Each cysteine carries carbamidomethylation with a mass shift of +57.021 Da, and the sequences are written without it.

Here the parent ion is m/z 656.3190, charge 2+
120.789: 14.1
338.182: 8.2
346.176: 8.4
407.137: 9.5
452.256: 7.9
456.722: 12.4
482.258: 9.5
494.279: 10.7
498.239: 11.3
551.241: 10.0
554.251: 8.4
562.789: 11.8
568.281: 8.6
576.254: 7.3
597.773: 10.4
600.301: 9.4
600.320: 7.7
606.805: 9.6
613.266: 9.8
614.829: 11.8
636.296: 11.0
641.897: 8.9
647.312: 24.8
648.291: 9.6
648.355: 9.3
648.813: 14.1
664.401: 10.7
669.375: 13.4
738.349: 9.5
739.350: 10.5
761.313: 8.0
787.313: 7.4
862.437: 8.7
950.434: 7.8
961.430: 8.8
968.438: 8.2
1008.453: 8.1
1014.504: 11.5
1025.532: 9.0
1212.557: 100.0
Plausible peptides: {"VPFTEEDYRR": "25%", "none of these": "75%"}
Neutral mass: 1310.623 Da
Peak annotations: 1212.557 = y9, 647.312 = prec-H2O^2, 494.279 = y3, 597.773 = y9-H2O^2, 738.349 = y5, 346.176 = internal PFT, 968.438 = y7, 950.434 = y7-H2O

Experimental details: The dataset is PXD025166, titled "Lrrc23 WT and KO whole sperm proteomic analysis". Sample origin: Mus musculus. Sample conditions: material: sperm; genotype: wild type; extract: urea lysate, trypsin digest. Enzyme: trypsin. Spectra from timsTOF Pro.